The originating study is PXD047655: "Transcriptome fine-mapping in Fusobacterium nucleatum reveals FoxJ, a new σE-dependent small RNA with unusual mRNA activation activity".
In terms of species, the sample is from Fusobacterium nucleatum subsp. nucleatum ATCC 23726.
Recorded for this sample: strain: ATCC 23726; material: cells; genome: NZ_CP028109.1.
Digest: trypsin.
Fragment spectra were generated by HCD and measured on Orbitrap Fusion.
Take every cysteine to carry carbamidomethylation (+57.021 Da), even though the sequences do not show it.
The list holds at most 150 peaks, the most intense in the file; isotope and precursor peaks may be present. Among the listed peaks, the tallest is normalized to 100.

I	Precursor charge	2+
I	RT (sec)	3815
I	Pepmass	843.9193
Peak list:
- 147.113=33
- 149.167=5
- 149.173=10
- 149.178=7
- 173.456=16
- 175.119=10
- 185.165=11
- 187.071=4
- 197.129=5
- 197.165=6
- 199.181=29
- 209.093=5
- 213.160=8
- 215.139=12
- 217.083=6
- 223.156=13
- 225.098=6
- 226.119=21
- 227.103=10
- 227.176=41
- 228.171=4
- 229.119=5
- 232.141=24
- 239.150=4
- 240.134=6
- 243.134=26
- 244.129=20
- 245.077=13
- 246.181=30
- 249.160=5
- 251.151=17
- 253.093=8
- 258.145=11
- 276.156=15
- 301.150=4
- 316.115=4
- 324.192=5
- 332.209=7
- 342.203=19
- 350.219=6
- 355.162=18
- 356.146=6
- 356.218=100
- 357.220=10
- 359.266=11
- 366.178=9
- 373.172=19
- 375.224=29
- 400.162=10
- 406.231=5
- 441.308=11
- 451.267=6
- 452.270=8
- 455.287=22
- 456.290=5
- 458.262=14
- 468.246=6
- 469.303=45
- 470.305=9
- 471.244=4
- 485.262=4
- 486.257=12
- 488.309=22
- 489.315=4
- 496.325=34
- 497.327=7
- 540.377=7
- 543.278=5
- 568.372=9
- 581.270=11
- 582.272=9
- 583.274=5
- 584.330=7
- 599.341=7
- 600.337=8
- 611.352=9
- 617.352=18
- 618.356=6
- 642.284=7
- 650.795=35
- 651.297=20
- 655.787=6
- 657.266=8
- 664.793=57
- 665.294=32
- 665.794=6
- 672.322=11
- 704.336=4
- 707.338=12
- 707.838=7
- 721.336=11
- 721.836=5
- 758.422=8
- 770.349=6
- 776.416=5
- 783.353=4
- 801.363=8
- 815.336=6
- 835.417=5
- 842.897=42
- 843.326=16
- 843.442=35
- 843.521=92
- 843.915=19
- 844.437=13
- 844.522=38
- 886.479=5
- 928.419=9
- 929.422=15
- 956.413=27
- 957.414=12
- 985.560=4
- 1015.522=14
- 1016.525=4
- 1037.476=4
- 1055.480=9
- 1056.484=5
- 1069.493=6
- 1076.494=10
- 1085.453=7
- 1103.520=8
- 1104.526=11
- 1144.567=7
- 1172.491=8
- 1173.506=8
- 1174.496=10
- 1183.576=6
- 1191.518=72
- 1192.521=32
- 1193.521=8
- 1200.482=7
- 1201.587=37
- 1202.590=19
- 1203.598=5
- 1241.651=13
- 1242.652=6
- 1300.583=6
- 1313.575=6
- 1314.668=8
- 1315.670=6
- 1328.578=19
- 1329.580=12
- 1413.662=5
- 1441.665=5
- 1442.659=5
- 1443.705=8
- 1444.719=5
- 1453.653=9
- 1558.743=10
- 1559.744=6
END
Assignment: KDELGEEQFDHIVK
Conf.: tentative
Other contenders: KDEIGEEQFDHIVK [tentative]
Neutral mass: 1685.824 Da
Annotation under the best match: y1 = 147.113 | b2-H2O = 226.119 | b2-NH3 = 227.103 | y2-H2O = 228.171 | b2 = 244.129 | y2 = 246.181 | int. GEE = 316.115 | int. HIV = 350.219 | b3-H2O = 355.162 | b3-NH3 = 356.146 | y3 = 359.266 | int. DHI = 366.178 | b3 = 373.172 | int. FDH = 400.162 | a4 = 458.262 | b4-H2O = 468.246 | b4 = 486.257 | y4 = 496.325 | y4 isotope = 497.327 | b5 = 543.278 | y5 = 611.352 | b11-H2O(2+) = 655.787 | b11(2+) = 664.793 | b11(2+) isotope = 665.294 | b11(2+) 2nd isotope = 665.794 | b6 = 672.322 | b12(2+) = 721.336 | b12(2+) isotope = 721.836 | y6 = 758.422 | b7-H2O = 783.353 | b7 = 801.363 | y7 = 886.479 | b8 = 929.422 | y8 = 1015.522 | y8 isotope = 1016.525 | b9 = 1076.494 | y9 = 1144.567 | b10-H2O = 1173.506 | b10-NH3 = 1174.496 | y10-H2O = 1183.576 | b10 = 1191.518 | b10 isotope = 1192.521 | b10 2nd isotope = 1193.521 | y10 = 1201.587 | y10 isotope = 1202.590 | y10 2nd isotope = 1203.598 | a11 = 1300.583 | y11 = 1314.668 | y11 isotope = 1315.670 | b11 = 1328.578 | b11 isotope = 1329.580 | a12 = 1413.662 | b12 = 1441.665 | b12 isotope = 1442.659 | y12 = 1443.705 | y12 isotope = 1444.719 | y13 = 1558.743 | y13 isotope = 1559.744